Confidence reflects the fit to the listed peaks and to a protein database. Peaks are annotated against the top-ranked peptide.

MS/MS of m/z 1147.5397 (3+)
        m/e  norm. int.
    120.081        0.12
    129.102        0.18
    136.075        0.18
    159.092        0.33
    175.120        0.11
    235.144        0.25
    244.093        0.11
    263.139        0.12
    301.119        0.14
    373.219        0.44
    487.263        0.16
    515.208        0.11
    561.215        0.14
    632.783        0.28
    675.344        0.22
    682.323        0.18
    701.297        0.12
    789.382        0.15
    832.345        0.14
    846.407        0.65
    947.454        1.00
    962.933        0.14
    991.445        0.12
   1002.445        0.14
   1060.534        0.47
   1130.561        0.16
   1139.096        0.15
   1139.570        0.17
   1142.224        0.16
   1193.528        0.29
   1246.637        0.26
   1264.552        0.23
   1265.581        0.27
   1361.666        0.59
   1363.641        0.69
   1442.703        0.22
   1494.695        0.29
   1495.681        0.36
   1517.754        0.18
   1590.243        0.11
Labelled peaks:
y1: 175.120
y3: 373.219
y4: 487.263
y6: 675.344
y7: 789.382
y8: 846.407
y9: 947.454
y10: 1060.534
y12: 1246.637
y13: 1361.666
y15: 1517.754
b2: 263.139
b11: 1193.528
b12: 1264.552
b12 2+: 632.783
b13: 1363.641
b13 2+: 682.323
b14: 1494.695
y11-NH3: 1130.561
y14-H2O: 1442.703
a2: 235.144
internal NE: 244.093
internal MWNE: 561.215
imm. Y: 136.075
imm. W: 159.092
Best match: VYGCDDVREGVAVMWNEGVDVSITGNSTNPTR - near certain, 99%
Formula: C144H226N42O52S2
Intensity explained: 76%
Bond coverage: 16 of 31
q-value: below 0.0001
Protein match: GGGtGRT protein (Amuc_1903, B2UNK1)
Organism: Akkermansia muciniphila
Observed mass: 3439.597 Da

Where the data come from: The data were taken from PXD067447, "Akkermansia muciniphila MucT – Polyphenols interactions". Source species: Akkermansia muciniphila ATCC BAA-835. Experimental condition: strain: MucT (ATCC BAA-835); material: cells; medium: basal medium; treatment: vehicle control; time: 12 h. The peptides result from digestion with trypsin. Instrument: Orbitrap Exploris 480; fragmentation: HCD.